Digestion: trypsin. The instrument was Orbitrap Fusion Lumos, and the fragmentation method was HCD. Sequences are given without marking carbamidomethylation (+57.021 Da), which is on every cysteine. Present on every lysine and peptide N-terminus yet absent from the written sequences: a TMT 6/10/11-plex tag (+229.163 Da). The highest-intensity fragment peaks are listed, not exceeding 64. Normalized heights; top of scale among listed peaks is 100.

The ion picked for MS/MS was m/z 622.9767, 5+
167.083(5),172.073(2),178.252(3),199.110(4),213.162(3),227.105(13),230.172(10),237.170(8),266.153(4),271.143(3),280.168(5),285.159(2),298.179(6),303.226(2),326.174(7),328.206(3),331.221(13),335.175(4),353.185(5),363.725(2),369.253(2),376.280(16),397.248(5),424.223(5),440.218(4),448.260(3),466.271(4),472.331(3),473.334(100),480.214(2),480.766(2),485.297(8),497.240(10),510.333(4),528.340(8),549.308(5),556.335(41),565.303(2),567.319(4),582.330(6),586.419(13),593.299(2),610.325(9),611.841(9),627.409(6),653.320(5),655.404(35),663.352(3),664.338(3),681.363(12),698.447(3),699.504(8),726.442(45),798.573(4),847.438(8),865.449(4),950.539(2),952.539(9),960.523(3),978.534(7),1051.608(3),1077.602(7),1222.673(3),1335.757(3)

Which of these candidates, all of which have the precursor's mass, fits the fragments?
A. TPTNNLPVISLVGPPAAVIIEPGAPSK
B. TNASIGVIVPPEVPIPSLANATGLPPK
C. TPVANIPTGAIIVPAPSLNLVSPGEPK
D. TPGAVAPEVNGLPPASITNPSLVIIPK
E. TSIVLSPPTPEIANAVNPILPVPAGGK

D

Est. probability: 99%
Interpreted peaks:
- 172.073: int. NG
- 199.110: int. PE-CO
- 213.162: int. LV
- 227.105: int. PE
- 230.172: whole tag
- 237.170: y2²⁺
- 266.153: int. PPA
- 271.143: int. VNG
- 280.168: int. PSL-H2O
- 285.159: int. NGL
- 298.179: int. PSL
- 303.226: a1
- 326.174: int. PEV
- 331.221: b1
- 353.185: int. PPAS
- 376.280: y1
- 397.248: int. PSLV
- 440.218: int. PEVN
- 466.271: int. PPASI
- 473.334: y2
- 485.297: b3
- 497.240: int. PEVNG
- 510.333: int. PSLVI
- 528.340: a4
- 556.335: b4
- 567.319: int. PPASIT
- 586.419: y3
- 610.325: int. PEVNGL
- 627.409: a5
- 655.404: b5
- 698.447: a6
- 699.504: y4
- 726.442: b6
- 798.573: y5
- 952.539: b8
- 1051.608: b9
- 1222.673: b11
- 1335.757: b12